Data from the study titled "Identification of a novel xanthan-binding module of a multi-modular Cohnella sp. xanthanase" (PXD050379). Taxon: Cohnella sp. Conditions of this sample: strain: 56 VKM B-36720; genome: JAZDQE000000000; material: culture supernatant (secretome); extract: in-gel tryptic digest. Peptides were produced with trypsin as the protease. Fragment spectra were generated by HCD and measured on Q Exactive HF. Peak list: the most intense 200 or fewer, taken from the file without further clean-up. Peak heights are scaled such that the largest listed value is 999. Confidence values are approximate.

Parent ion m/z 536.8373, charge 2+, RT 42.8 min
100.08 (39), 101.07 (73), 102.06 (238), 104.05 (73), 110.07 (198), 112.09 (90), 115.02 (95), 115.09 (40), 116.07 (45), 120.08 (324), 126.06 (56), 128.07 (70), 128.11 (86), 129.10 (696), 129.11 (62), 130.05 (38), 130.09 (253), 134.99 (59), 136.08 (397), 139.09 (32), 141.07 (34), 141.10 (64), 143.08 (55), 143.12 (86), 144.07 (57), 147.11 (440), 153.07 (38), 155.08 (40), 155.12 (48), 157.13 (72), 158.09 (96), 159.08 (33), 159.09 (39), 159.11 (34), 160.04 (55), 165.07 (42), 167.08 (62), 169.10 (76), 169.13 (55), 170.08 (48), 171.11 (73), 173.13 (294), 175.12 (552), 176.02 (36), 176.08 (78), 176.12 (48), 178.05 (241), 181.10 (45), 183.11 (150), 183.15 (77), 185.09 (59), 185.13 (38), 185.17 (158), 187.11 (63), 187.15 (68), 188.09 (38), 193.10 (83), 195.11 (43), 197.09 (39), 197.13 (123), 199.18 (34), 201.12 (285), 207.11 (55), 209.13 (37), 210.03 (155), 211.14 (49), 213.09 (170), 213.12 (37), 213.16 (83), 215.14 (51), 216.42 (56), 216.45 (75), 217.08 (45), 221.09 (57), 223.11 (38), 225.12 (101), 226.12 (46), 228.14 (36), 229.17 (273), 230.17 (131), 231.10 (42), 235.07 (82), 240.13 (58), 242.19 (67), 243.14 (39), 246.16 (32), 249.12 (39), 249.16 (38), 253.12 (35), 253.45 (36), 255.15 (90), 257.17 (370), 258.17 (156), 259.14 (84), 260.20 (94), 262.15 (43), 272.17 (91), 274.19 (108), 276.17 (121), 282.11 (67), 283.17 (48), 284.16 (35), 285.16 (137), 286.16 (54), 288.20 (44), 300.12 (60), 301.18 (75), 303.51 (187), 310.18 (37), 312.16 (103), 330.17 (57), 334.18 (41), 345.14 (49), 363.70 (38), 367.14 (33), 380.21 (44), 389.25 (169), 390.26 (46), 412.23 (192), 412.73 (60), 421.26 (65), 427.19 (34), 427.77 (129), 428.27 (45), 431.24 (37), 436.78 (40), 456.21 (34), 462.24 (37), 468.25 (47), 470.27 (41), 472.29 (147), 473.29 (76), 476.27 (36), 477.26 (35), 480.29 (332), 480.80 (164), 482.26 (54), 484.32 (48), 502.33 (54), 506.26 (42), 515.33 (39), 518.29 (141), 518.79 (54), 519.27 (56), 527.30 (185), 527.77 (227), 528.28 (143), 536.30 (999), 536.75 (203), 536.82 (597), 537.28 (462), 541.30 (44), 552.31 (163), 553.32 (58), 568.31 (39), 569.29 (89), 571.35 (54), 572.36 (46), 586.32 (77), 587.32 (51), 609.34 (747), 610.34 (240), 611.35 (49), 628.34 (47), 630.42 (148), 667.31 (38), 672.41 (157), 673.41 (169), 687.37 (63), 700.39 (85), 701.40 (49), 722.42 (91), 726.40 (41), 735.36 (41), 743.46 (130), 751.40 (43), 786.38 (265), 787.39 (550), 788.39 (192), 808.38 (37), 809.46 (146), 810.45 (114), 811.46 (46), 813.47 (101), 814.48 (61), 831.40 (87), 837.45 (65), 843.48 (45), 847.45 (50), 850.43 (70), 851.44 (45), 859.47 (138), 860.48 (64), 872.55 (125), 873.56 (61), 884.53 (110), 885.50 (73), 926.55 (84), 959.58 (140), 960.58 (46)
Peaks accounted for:
- 147.11: y1
- 260.20: y2
- 502.33: y4
- 630.42: y5
- 872.55: y7
- 436.78: y7(2+)
- 959.58: y8
- 480.29: y8(2+)
- 201.12: b2
- 330.17: b3
- 700.39: b6
- 813.47: b7
- 926.55: b8
- 129.10: y1-H2O
- 130.09: y1-NH3
- 242.19: y2-H2O
- 484.32: y4-H2O
- 427.77: y7-H2O(2+)
- 183.11: b2-H2O
- 312.16: b3-H2O
- 173.13: a2
- 102.06: imm(E)
- 428.27: y7-H2O(2+) M+1
- 480.80: y8(2+) M+1
- 701.40: b6 M+1
- 814.48: b7 M+1
- 873.56: y7 M+1
- 960.58: y8 M+1
Assignment: LSEIKELIK
Est. probability: 99%
Mods: none; Monoisotopic mass: 1071.6540 Da; Bonds covered: 8 of 8; Order not fixed by the main ion series: none